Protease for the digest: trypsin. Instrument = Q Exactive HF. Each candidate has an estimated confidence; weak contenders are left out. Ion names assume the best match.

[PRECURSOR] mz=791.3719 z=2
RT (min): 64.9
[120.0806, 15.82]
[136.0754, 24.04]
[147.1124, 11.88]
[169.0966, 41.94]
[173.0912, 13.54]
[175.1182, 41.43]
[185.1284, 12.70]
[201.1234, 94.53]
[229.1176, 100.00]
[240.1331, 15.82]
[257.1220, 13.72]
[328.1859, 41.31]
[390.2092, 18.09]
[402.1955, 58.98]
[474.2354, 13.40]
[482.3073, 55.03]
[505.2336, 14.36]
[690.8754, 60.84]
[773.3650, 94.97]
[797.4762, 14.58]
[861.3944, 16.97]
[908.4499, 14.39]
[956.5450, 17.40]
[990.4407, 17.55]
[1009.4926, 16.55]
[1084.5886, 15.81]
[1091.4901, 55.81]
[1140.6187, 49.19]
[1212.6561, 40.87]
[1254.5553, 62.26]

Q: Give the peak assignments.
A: 175.1182 y1, 390.2092 y3, 505.2336 y4, 861.3944 y7, 990.4407 y8, 1091.4901 y9, 1254.5553 y10, 229.1176 b2, 328.1859 b3, 201.1234 a2, 136.0754 imm. Y

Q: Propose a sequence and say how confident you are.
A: DIVYTENELDSQR
Reliability: almost certain, 99%

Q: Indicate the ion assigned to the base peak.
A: mz=229.1176; ion=b2; description=the first 2 residues (DI), charge 1+

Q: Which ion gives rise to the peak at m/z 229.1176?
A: m/z 229.1176, ion b2, the first 2 residues (DI), charge 1+.

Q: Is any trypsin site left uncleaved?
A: Zero missed sites.

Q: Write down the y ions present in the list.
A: y1, y3, y4, y7, y8, y9 and y10.